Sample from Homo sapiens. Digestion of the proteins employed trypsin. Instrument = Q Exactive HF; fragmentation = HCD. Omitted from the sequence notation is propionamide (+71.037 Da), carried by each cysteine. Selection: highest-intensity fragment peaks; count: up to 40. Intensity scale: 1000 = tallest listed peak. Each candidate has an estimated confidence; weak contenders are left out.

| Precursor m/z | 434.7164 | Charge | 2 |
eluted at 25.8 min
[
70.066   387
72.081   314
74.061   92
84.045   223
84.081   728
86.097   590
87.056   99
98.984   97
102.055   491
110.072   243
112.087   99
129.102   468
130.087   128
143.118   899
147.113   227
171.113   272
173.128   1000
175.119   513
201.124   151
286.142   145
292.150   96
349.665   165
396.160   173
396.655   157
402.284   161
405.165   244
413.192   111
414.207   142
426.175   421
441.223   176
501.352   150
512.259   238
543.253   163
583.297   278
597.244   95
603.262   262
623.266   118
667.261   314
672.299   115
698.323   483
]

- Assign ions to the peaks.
  84.045: immonium E-H2O
86.097: immonium L/I
102.055: immonium E
110.072: immonium H
112.087: immonium R-NH3
143.118: a(2)
171.113: b(2)
175.119: y(1)
286.142: b(3)
292.150: y(5)++
349.665: y(6)++
441.223: y(3)
512.259: y(4)
583.297: y(5)
698.323: y(6)

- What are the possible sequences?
    GLDAAHER (prob. 99%)